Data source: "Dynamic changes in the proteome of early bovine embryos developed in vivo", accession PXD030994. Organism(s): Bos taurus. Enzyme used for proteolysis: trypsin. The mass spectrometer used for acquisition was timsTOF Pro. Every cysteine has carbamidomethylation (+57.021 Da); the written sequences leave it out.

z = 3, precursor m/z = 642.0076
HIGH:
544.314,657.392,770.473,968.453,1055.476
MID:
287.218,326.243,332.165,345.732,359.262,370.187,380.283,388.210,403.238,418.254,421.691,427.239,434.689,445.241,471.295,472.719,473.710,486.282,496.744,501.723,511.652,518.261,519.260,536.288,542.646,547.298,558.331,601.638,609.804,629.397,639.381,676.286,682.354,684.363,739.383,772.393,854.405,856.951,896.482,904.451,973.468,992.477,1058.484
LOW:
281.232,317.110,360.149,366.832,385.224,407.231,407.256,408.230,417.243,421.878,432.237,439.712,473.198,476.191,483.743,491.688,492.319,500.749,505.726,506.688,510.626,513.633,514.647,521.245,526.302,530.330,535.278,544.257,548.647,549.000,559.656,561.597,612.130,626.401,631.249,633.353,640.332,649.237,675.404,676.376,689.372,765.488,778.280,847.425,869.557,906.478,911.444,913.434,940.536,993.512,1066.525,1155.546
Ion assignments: 407.231 is y3 +M[Oxidation]IK | 682.354 is y5 +FQ | 739.383 is y6 +G | 370.187 is y6++ | 854.405 is y7 +D | 911.444 is y8 +G | 968.453 is y9 +G | 1055.476 is y10 +S | 326.243 is b3 +VIL | 657.392 is b6 +PSF | 770.473 is b7 +L | 869.557 is b8 +V | 518.261 is y4-NH3 | 847.425 is y16-H2O++ | 904.451 is y17-NH3++ | 492.319 is b5-H2O | 639.381 is b6-H2O | 629.397 is a6 | 317.110 is internal-SGGD | 445.241 is internal-LPSF | 544.314 is internal-PSFLV
Peptide call: VILPSFLVSGGDGFQM[Oxidation]IK
Certainty: 0.99
Other contenders: none found
Chemical formula: C89H142N20O25S
Precursor mass error: -8.6 ppm
Intensity explained: 43%
Bond coverage: 10 of 17
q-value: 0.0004
Source protein: 5'-nucleotidase (NT5E, Q05927)
Location: 495-512
Taxon: Bos taurus
Order not fixed by the main ion series: V1-L3, P4-F6, F14-Q15, M16-K18